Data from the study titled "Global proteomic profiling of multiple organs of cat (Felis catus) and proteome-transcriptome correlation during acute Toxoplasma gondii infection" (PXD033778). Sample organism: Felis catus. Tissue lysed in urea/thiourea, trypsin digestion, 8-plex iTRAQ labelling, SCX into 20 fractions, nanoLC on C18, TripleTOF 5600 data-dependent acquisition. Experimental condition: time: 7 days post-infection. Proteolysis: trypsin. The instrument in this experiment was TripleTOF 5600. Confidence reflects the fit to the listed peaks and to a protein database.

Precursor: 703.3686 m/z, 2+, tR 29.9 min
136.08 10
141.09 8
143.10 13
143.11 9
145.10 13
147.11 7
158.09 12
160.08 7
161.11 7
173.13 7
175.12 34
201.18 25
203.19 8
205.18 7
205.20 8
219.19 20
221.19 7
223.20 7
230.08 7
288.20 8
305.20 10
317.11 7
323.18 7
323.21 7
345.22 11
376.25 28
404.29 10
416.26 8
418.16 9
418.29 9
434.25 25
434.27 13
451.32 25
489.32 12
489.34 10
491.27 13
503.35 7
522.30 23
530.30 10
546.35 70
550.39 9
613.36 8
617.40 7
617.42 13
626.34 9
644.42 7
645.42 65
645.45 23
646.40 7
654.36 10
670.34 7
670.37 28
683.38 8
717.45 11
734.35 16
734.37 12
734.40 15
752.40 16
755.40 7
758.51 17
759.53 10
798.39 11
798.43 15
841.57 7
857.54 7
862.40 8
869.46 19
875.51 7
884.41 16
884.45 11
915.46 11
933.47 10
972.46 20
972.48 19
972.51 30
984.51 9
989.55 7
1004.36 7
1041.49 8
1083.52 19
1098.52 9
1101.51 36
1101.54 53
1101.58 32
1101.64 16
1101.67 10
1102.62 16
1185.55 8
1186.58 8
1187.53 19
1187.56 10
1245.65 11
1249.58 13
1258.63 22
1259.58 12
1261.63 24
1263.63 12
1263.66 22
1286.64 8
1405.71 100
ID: [iTRAQ8plex]-EGYTEFSLR
Probability correct: 90%
Chemical formula: C56[13C]7H96N15[15N]O20
Monoisotopic mass: 1404.7192 Da
Precursor mass error: +2.5 ppm
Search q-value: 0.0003
Matched peaks: 136.08 imm Y, 158.09 y(1)-NH3, 175.12 y(1), 288.20 y(2), 434.25 b(1), 491.27 b(2), 522.30 y(4), 626.34 a(3), 734.37 y(6)-H2O, 752.40 y(6), 755.40 b(4), 915.46 y(7), 972.48 y(8)